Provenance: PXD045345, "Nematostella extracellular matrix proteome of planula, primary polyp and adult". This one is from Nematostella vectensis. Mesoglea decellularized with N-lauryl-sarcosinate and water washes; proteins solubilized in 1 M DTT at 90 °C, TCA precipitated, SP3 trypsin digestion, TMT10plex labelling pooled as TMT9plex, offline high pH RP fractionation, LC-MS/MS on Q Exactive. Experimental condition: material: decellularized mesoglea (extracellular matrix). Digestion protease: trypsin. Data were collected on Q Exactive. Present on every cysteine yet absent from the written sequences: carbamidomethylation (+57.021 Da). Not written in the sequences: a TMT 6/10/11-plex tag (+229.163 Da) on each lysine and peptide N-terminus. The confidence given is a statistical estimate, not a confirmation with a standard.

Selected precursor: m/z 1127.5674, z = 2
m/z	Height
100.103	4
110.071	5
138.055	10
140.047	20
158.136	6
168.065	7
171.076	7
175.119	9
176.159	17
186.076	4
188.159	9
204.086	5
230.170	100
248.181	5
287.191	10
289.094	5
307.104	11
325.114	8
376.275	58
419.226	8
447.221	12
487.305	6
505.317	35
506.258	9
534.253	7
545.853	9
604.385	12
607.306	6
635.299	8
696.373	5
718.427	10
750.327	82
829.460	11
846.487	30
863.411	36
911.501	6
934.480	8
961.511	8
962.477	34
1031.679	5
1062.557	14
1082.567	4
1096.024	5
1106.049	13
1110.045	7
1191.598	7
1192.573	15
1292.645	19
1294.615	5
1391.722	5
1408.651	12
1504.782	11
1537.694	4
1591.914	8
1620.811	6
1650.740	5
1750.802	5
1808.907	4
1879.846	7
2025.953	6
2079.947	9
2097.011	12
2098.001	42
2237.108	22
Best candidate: GCSTDLVTETDQNVEK
How sure: confident, 99%
Modifications: only the fixed ones
Bonds covered: 15 of 15
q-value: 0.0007
Precursor neutral mass: 2253.120 Da
What each peak is:
mz,ion
230.170,tag ion
287.191,b1
376.275,y1
419.226,a2
447.221,b2
487.305,y2-18
505.317,y2
506.258,a3
534.253,b3
604.385,y3
607.306,a4
635.299,b4
718.427,y4
750.327,b5
829.460,y5-17
846.487,y5
863.411,b6
934.480,a7
961.511,y6
962.477,b7
1062.557,y7
1191.598,y8
1192.573,b9
1292.645,y9
1391.722,y10
1408.651,b11
1650.740,b13